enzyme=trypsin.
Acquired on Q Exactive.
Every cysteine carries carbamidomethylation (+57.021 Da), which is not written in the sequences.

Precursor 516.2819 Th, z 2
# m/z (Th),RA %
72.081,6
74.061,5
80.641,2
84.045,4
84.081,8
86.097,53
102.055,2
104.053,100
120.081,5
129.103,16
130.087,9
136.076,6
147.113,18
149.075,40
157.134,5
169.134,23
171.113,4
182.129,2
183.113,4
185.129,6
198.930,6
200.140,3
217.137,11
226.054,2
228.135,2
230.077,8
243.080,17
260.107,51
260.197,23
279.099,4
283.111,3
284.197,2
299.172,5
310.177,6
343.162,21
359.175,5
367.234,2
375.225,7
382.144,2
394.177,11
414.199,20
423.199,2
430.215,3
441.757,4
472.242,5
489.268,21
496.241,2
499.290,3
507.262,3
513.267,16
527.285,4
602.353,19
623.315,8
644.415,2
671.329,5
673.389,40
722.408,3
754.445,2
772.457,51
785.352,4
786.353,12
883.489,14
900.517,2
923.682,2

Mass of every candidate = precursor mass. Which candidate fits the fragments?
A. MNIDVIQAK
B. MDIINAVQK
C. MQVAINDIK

C, i.e. MQVAINDIK. The number of matched b and y ions is 4 for A, 2 for B and 11 for C.

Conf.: very strong, 99%
Peaks accounted for:
147.11 y1
260.20 y2
375.23 y3
489.27 y4
602.35 y5
673.39 y6
772.46 y7
900.52 y8
260.11 b2
359.18 b3
430.22 b4
129.10 y1-H2O
130.09 y1-NH3
472.24 y4-NH3
754.45 y7-H2O
883.49 y8-NH3
441.76 y8-H2O^2+
243.08 b2-NH3
157.13 internal AI-CO
171.11 internal VA
185.13 internal AI
200.14 internal QV-CO
228.14 internal QV
230.08 internal ND
284.20 internal VAI
299.17 internal QVA
343.16 internal IND
414.20 internal AIND
72.08 imm(V)
84.05 imm(Q-NH3)
84.08 imm(K-NH3)
86.10 imm(L/I)
104.05 imm(M)